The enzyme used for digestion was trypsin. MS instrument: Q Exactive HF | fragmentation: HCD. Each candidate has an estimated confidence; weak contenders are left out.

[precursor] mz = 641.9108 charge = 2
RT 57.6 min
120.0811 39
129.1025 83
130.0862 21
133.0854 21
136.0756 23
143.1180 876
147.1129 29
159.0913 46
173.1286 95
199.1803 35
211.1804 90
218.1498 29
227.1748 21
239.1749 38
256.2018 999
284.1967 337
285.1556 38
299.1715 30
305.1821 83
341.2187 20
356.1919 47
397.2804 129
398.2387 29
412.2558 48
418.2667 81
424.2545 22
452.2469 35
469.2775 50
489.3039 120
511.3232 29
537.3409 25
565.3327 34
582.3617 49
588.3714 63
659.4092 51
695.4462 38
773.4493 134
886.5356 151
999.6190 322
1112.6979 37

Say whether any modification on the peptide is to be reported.
Yes, the peptide is modified: carbamidomethylation on the N-terminus.

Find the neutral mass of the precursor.
With 1.00728 as the proton mass, (m/z − 1.00728) × 2 = 1281.807 Da.

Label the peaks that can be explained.
147.1129 (y1) | 218.1498 (y2) | 305.1821 (y3) | 418.2667 (y4) | 489.3039 (y5) | 588.3714 (y6) | 659.4092 (y7) | 773.4493 (y8) | 886.5356 (y9) | 999.6190 (y10) | 1112.6979 (y11) | 284.1967 (b2) | 397.2804 (b3) | 695.4462 (b6) | 129.1025 (y1-H2O) | 130.0862 (y1-NH3) | 143.1180 (a1) | 256.2018 (a2) | 199.1803 (internal-IL-CO) | 227.1748 (internal-IL) | 285.1556 (internal-NAV) | 299.1715 (internal-LNA) | 341.2187 (internal-LLN) | 356.1919 (internal-NAVA) | 398.2387 (internal-LNAV) | 412.2558 (internal-LLNA)

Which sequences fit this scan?
[Carbamidomethyl]-LILLNAVALSAK (confidence 85%)

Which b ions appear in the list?
b2, b3 and b6.

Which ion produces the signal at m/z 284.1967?
Identity of m/z 284.1967: b2 - the first 2 residues (LI), charge 1+.

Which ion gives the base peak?
The peak at m/z 256.2018 is a2: the first 2 residues (LI), charge 1+, minus CO.

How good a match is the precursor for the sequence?
Against the calculated m/z of 641.9083, the error is +3.9 ppm.